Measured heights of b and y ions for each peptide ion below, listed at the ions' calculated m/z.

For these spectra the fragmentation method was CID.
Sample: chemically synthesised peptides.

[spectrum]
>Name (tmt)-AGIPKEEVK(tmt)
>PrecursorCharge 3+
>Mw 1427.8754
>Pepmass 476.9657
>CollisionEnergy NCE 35
Product m/z  Abundance    Ion
--------------------------------------
188.642      10           y1++
238.176      40           y2++
301.207      20           b1+
348.734      40           b5++
358.229      160          b2+
367.218      30           y4++
376.276      999          y1+
413.255      310          b6++
431.266      60           y5++
471.313      879          b3+
479.792      10           y6++
527.311      110          b8++
536.334      20           y7++
564.845      40           y8++
568.366      60           b4+
604.387      450          y3+
696.461      160          b5+
733.429      320          y4+
825.503      20           b6+
861.524      30           y5+

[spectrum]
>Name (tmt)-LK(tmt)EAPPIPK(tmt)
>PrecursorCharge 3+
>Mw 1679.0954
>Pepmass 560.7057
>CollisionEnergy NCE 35
Product m/z  Abundance    Ion
--------------------------------------
237.168      30           y2++
342.236      10           y4++
343.254      20           b1+
350.760      60           b2++
376.276      70           y1+
390.763      410          y5++
415.281      849          b3++
450.800      849          b4++
473.328      999          y2+
499.326      509          b5++
547.852      70           b6++
586.413      60           y3+
604.394      350          b7++
669.431      60           y8++
683.465      230          y4+
700.512      10           b2+
780.518      450          y5+
829.555      60           b3+
851.555      60           y6+
900.592      310          b4+
1207.781     40           b7+

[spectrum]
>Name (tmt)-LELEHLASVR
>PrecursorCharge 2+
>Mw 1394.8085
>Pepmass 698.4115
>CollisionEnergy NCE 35
Product m/z  Abundance    Ion
--------------------------------------
273.174      20           y5++
274.187      30           y2+
343.254      290          b1+
361.219      80           y3+
426.245      929          b5++
432.257      130          y4+
462.767      30           y8++
472.297      689          b2+
482.787      430          b6++
518.305      519          b7++
527.288      40           y9++
545.341      160          y5+
561.821      260          b8++
585.381      340          b3+
611.356      60           b9++
682.399      999          y6+
714.424      959          b4+
811.442      330          y7+
851.482      410          b5+
924.526      699          y8+
964.567      280          b6+
1035.604     330          b7+
1053.569     609          y9+
1122.636     60           b8+
1221.704     130          b9+

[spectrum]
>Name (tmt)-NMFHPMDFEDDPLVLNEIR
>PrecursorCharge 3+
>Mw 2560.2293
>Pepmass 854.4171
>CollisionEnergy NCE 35
Product m/z  Abundance    Ion
--------------------------------------
288.203      50           y2+
344.213      100          b1+
380.194      80           b4++
417.246      20           y3+
428.766      30           y7++
475.254      60           b2+
477.293      20           y8++
494.241      60           b6++
531.289      100          y4+
551.754      340          b7++
592.320      10           y10++
622.322      190          b3+
625.288      100          b8++
644.373      260          y5+
689.810      230          b9++
730.375      10           y12++
743.441      120          y6+
747.323      340          b10++
759.381      729          b4+
787.888      50           y13++
804.837      999          b11++
901.935      280          y15++
909.905      170          b13++
953.578      709          y8+
959.439      170          b14++
987.474      20           b6+
1015.981     90           b15++
1068.605     170          y9+
1073.003     20           b16++
1102.501     30           b7+
1137.524     80           b17++
1183.632     150          y10+
1194.066     30           b18++
1312.674     80           y11+
1459.743     60           y12+
1574.770     50           y13+
1608.666     30           b11+
1802.863     10           y15+

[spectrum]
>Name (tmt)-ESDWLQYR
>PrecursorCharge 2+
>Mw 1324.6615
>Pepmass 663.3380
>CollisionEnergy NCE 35
Product m/z  Abundance    Ion
--------------------------------------
338.182      20           y2+
359.213      70           b1+
446.245      40           b2+
466.241      30           y3+
561.272      989          b3+
579.325      30           y4+
747.351      170          b4+
765.404      999          y5+
860.435      160          b5+
880.431      20           y6+
967.463      120          y7+
988.494      200          b6+
1151.557     70           b7+

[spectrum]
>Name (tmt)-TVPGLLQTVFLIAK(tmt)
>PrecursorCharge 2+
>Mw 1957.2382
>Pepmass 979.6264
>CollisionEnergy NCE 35
Product m/z  Abundance    Ion
--------------------------------------
331.218      485          b1+
376.276      371          y1+
430.286      999          b2+
447.313      485          y2+
560.397      542          y3+
584.361      157          b4+
673.481      257          y4+
697.445      400          b5+
764.987      43           y12++
810.529      257          b6+
820.549      728          y5+
919.618      257          y6+
938.587      57           b7+
1020.665     357          y7+
1039.635     43           b8+
1138.703     57           b9+
1148.724     100          y8+
1261.808     86           y9+
1374.892     14           y10+
1398.856     57           b11+
1511.940     100          b12+
1528.966     328          y12+
1582.977     43           b13+

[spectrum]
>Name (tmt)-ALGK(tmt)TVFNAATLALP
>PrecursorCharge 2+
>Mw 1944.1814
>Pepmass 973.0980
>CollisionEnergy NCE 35
Product m/z  Abundance    Ion
--------------------------------------
680.921      20           b9++
716.440      50           b10++
737.945      20           y12++
766.964      80           b11++
823.506      120          b12++
859.024      999          b13++
915.566      769          b14++
917.509      20           y9+
929.618      10           b5+

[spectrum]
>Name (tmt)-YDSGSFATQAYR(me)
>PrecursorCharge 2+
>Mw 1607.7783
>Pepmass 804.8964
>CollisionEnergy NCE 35
Product m/z  Abundance    Ion
--------------------------------------
352.198      10           y2+
393.234      150          b1+
423.235      30           y3+
507.754      60           y9++
508.260      869          b2+
551.294      40           y4+
595.292      100          b3+
652.341      140          y5+
723.378      130          y6+
739.346      130          b5+
870.447      130          y7+
886.414      190          b6+
957.452      290          b7+
1014.500     160          y9+
1058.499     90           b8+
1101.532     999          y10+
1186.558     170          b9+
1216.559     290          y11+
1257.595     220          b10+
1420.658     220          b11+